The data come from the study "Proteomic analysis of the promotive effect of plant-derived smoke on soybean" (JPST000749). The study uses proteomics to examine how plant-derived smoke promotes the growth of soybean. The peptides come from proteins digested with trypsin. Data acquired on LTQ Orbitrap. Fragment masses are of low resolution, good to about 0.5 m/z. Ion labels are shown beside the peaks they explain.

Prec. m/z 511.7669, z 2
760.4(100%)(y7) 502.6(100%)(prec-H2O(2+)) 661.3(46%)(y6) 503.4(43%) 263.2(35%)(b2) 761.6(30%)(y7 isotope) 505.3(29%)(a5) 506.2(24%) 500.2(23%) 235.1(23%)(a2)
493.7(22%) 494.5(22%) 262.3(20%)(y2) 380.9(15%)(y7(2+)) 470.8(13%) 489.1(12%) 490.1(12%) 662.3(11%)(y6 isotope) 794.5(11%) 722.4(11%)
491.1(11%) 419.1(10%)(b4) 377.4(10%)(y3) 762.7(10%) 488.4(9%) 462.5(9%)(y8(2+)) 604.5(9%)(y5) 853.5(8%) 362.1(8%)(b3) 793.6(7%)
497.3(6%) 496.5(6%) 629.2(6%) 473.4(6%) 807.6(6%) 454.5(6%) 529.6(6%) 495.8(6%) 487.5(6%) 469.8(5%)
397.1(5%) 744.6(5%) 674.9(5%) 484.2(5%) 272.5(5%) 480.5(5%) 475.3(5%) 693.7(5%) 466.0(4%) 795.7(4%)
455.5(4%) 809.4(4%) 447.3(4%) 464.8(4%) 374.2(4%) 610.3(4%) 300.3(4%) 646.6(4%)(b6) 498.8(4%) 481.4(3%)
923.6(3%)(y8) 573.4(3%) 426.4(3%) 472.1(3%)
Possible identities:
#1 VYVGNLDSR [0.99]
Modified residues: none; Monoisotopic mass: 1021.5193 Da; Matched intensity: 54%; Bonds covered: 6 of 8; Neutral mass: 1021.519 Da; Residues the ladder does not order: N5-L6, S8-R9